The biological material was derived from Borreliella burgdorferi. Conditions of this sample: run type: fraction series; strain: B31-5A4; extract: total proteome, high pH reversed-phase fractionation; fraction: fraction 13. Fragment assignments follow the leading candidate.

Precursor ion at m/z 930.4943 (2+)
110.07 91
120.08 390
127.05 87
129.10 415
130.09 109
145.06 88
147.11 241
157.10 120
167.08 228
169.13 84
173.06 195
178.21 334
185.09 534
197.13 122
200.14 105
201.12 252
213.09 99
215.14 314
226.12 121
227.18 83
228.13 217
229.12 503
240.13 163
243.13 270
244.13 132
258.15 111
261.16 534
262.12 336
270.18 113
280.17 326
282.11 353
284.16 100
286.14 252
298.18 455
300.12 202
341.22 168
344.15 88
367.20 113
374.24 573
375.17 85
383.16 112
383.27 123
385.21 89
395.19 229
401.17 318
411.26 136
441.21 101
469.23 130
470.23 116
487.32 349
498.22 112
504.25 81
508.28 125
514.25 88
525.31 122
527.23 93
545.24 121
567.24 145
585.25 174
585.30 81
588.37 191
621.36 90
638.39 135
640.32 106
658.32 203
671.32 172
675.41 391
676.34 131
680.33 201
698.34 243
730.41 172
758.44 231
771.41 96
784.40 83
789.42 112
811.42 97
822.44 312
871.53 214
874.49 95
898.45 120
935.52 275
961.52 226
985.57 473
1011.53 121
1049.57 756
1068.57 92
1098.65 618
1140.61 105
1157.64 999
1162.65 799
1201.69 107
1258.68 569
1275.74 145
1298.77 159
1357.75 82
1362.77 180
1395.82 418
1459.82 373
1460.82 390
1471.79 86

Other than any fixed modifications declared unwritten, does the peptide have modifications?
Yep: oxidation on M11.

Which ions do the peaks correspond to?
y1-H2O = 129.10, y1-NH3 = 130.09, a2 = 145.06, y1 = 147.11, b2 = 173.06, y2-NH3 = 244.13, a3 = 258.15, y2 = 261.16, int. PSI-H2O = 280.17, int. DPS-H2O = 282.11, b3 = 286.14, int. PSI = 298.18, int. DPS = 300.12, int. IIN = 341.22, int. DID = 344.15, y3 = 374.24, int. NLM(ox) = 375.17, b4-H2O = 383.16, b4 = 401.17, int. PSII = 411.26, a5 = 470.23, y4 = 487.32, b5 = 498.22, int. PSIIN = 525.31, b6-H2O = 567.24, b6 = 585.25, y5 = 588.37, int. PSIINL = 638.39, y6 = 675.41, b7-H2O = 680.33, b7 = 698.34, y13²⁺ = 730.41, y7-CH4SO = 758.44, b8 = 811.42, y7 = 822.44, y8-CH4SO = 871.53, y8 = 935.52, y9-CH4SO = 985.57, y9 = 1049.57, y10-CH4SO = 1098.65, y10 = 1162.65, y11 = 1275.74, y12-CH4SO = 1298.77, y12 = 1362.77, y13-CH4SO = 1395.82, y13 = 1459.82, y13 iso1 = 1460.82

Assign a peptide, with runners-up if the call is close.
GDIDPSIINLM(ox)STILNK
Certainty: very high, 99%

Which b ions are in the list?
b2, b3, b4, b5, b6, b7 and b8.

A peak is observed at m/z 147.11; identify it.
The signal at m/z 147.11 is annotated y1: the last residue (K), charge 1+.